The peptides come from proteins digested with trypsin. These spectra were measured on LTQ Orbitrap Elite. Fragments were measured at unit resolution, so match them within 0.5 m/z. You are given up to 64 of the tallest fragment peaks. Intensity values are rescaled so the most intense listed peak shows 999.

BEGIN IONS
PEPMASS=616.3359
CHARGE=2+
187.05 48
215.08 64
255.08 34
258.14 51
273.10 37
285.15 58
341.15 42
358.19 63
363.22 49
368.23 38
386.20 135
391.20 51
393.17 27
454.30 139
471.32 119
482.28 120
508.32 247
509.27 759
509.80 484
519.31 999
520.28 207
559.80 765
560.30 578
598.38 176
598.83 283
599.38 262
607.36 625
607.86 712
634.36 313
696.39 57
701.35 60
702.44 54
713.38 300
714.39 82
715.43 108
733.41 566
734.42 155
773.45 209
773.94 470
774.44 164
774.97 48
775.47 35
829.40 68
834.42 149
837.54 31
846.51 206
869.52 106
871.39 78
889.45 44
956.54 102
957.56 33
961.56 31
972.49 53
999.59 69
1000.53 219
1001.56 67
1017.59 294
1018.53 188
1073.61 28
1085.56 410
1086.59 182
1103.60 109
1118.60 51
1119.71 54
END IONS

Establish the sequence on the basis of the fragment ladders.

Precursor at m/z 616.3359 and 2+, hence neutral mass 1230.657 Da.

With water plus a proton (19.018) as the starting point, the y ladder from the C-terminus reads:
y(n) 363.22: +344.20 = an unassigned stretch
y(n) 519.31: +156.09 = R
y(n) 634.36: +115.05 = D
y(n) 733.41: +99.05 = V
y(n) 846.51: +113.10 = L/I
y(n) 1017.59: +171.08 = a mass that would fit G + N
y(n) 1118.60: +101.01 = T
Remaining mass between the last y ion and MH+: 113.06 = L/I

Take a proton (1.007) as the start and read the b series from the N-terminus:
b2 215.08: +214.07 = a mass that would fit D + V, or L/I + T
b4 386.20: +171.12 = a mass that would fit G + N
b6 598.38: +212.18 = a mass that would fit D + P, or L/I + V
b7 713.38: +115.00 = D
b8 869.52: +156.14 = R
b9 956.54: +87.02 = S
b10 1085.56: +129.02 = E
Step from the final b ion to the whole peptide (MH+ - H2O): 128.09 = K/Q

These singly charged ions give only part of the sequence: LT<gap 171.12>LVDRSE(K/Q). Any L could be I.

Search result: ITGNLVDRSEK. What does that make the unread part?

171.12 = GN (calculated 171.064)
The whole peptide comes to 1230.657 Da, against 1230.657 measured.

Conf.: 0.99
Ion assignments: y4 at 519.31, y10++ at 559.80, y9++ at 509.27, precursor-H2O++ at 607.36, y6 at 733.41, b10 at 1085.56, y5 at 634.36, b7 at 713.38, y9 at 1017.59, y9-NH3 at 1000.53, y4 isotope at 520.28, y7 at 846.51, y9 isotope at 1018.53, b10 isotope at 1086.59, b6 at 598.38, y6 isotope at 734.42, b4 at 386.20, b5-NH3 at 482.28, a5 at 471.32, y6-H2O at 715.43, b8 at 869.52, b9 at 956.54, b7 isotope at 714.39, y9-H2O at 999.59, y7-NH3 at 829.40, y9-NH3 isotope at 1001.56, b2 at 215.08, a4 at 358.19, b7-NH3 at 696.39, y10 at 1118.60, y2-H2O at 258.14, y3 at 363.22, b4-H2O at 368.23, b9 isotope at 957.56